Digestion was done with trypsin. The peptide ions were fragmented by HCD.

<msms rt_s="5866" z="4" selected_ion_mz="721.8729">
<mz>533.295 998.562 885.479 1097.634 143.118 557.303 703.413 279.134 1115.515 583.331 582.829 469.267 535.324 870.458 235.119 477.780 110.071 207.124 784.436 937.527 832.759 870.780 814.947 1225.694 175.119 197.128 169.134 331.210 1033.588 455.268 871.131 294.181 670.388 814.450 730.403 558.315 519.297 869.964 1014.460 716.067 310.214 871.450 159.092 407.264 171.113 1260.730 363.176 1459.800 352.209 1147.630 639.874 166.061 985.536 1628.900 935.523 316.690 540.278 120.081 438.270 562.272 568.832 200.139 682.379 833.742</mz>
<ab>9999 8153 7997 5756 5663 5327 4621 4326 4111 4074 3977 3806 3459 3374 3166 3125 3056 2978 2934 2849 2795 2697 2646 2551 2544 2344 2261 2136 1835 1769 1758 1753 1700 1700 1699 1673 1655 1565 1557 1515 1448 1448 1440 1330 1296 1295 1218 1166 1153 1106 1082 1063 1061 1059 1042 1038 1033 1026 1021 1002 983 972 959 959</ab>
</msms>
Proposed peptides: no peptide assigned